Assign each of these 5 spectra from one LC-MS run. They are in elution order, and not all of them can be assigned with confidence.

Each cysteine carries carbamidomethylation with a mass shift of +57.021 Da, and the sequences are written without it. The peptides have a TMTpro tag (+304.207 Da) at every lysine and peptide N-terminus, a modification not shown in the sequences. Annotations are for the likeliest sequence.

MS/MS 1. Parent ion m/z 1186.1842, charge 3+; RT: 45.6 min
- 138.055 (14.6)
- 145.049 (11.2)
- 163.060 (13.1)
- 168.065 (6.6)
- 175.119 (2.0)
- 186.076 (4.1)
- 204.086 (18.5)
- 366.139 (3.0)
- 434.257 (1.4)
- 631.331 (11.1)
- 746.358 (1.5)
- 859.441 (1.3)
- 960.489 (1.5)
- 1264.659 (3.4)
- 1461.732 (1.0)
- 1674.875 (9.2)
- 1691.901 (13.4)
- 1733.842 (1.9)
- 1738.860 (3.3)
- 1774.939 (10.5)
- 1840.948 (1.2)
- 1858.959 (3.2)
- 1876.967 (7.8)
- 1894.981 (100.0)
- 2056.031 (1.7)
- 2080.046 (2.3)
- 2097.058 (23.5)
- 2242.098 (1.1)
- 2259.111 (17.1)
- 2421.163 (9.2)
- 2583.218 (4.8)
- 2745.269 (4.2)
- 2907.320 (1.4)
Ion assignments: 175.119 (y1 +R), 631.331 (y5), 746.358 (y6 +D), 859.441 (y7 +L), 960.489 (y8 +T), 434.257 (b1 +E), 138.055 (HexNAc fragment), 168.065 (HexNAc-2H2O), 186.076 (HexNAc-H2O), 204.086 (HexNAc), 366.139 (HexHexNAc), 1691.901 (Y0), 1894.981 (Y1)
Top candidate: EAN(HexNAc2Hex9)LTLDGYVHR, probability 90%
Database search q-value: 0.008
From protein: Contactin-associated protein 1 (Cntnap1, P97846)
Protein's organism: Rattus norvegicus
Neutral mass: 3555.531 Da

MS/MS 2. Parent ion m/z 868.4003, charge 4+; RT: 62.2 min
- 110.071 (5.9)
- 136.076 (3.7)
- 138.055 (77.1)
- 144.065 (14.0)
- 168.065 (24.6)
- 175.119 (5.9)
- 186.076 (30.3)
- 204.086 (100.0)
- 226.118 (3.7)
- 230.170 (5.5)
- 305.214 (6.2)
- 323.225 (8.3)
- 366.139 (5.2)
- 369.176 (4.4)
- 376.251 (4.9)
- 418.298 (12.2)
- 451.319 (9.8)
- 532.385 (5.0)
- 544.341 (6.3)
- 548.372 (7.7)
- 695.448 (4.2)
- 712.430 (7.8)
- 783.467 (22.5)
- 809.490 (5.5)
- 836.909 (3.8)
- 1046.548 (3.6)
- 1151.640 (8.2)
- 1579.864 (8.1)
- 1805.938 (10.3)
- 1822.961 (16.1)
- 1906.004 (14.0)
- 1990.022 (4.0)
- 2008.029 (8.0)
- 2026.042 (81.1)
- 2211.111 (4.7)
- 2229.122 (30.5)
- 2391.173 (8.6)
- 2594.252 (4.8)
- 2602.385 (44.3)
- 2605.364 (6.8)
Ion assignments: no assignments
Top candidate: unassigned
Neutral mass: 3469.572 Da

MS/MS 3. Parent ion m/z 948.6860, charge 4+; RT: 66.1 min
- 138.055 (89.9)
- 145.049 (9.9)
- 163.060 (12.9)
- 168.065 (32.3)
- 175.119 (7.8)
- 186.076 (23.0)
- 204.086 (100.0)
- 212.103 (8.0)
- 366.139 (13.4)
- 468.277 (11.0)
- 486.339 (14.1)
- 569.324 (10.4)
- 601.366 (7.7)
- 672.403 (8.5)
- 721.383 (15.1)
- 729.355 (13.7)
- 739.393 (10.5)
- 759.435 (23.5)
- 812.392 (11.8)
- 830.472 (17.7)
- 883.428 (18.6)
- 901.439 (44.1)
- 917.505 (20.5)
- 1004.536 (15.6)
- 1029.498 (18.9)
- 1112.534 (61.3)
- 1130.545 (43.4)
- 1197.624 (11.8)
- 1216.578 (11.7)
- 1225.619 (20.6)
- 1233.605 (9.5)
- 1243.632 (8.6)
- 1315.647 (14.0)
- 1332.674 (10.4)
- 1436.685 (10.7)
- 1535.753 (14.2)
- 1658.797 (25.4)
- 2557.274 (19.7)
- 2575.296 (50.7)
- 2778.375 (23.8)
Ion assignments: 175.119 (y1 +R), 486.339 (y4 +LVV), 601.366 (y5 +D), 672.403 (y6 +A), 759.435 (y7 +S), 830.472 (y8 +A), 917.505 (y9 +S), 1004.536 (y10 +S), 1233.605 (y12 +DN), 1332.674 (y13 +V), 468.277 (b1 +Y), 569.324 (b2 +T), 729.355 (b3 +C), 901.439 (b5 +TA), 1029.498 (b6 +Q), 1130.545 (b7 +T), 1243.632 (b8 +I), 1658.797 (b12), 1216.578 (y12-NH3), 1315.647 (y13-NH3), 812.392 (b4-H2O), 883.428 (b5-H2O), 1112.534 (b7-H2O), 1225.619 (b8-H2O), 138.055 (HexNAc fragment), 168.065 (HexNAc-2H2O), 186.076 (HexNAc-H2O), 204.086 (HexNAc), 366.139 (HexHexNAc), 2575.296 (Y0), 2778.375 (Y1)
Top candidate: YTCTAQTIVDN(HexNAc2Hex5)SSASADLVVR, probability 90%
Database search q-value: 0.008
From protein: Contactin-1 (Cntn1, Q63198)
Protein's organism: Rattus norvegicus
Neutral mass: 3790.715 Da

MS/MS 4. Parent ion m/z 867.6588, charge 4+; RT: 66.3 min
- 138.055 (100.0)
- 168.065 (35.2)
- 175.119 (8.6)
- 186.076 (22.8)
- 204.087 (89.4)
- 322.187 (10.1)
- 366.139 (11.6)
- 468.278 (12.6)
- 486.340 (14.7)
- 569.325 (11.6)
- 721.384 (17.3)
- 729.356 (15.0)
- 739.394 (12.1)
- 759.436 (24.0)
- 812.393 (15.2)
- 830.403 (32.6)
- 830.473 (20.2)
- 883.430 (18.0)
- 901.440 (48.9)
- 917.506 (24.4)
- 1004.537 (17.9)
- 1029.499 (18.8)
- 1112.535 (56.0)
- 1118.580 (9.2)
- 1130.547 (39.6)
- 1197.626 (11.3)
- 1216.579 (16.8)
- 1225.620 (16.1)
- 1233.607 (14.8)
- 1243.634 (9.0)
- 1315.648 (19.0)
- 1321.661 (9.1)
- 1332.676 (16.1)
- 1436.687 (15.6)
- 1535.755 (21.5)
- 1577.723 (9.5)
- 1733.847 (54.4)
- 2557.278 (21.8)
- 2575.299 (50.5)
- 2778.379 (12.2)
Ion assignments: 175.119 (y1 +R), 486.340 (y4 +LVV), 759.436 (y7 +SAD), 830.473 (y8 +A), 917.506 (y9 +S), 1004.537 (y10 +S), 1118.580 (y11 +N), 1233.607 (y12 +D), 1332.676 (y13 +V), 468.278 (b1 +Y), 569.325 (b2 +T), 729.356 (b3 +C), 830.403 (b4 +T), 901.440 (b5 +A), 1029.499 (b6 +Q), 1130.547 (b7 +T), 1243.634 (b8 +I), 1216.579 (y12-NH3), 1315.648 (y13-NH3), 812.393 (b4-H2O), 883.430 (b5-H2O), 1112.535 (b7-H2O), 1225.620 (b8-H2O), 138.055 (HexNAc fragment), 168.065 (HexNAc-2H2O), 186.076 (HexNAc-H2O), 204.087 (HexNAc), 366.139 (HexHexNAc), 2575.299 (Y0), 2778.379 (Y1)
Top candidate: YTCTAQTIVDN(HexNAc2Hex3)SSASADLVVR, probability 90%
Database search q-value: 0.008
From protein: Contactin-1 (Cntn1, Q63198)
Protein's organism: Rattus norvegicus
Neutral mass: 3466.606 Da

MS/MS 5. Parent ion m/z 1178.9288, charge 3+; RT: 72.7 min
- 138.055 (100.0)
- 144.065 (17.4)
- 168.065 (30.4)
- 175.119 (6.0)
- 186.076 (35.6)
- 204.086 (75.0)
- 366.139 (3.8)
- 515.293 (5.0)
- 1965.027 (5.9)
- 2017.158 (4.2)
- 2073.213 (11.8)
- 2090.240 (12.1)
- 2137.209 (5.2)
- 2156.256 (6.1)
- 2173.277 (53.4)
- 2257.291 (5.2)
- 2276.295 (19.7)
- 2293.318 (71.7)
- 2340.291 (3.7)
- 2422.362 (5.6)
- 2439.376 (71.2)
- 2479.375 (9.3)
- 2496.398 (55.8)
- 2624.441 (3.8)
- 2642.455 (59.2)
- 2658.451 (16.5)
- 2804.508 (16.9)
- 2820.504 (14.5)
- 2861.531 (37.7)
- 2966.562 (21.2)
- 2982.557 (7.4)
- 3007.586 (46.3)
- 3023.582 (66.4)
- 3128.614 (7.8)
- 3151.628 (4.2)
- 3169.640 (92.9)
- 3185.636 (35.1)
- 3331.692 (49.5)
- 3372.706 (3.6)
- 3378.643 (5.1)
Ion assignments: no assignments
Top candidate: none found
Neutral mass: 3533.765 Da

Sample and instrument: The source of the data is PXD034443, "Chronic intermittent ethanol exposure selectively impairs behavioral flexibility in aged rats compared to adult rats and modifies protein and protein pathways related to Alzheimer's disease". Sample origin: Rattus norvegicus. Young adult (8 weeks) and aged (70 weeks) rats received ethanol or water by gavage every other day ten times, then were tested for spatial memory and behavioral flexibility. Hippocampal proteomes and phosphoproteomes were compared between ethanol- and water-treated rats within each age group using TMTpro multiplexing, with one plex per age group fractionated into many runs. Experimental condition: material: hippocampus; time: young adult (8 weeks old at start); tmt mix: ethanol gavage and water gavage rats; fraction: 17. The enzyme used for digestion was trypsin. Measurements were performed with Q Exactive HF as the instrument.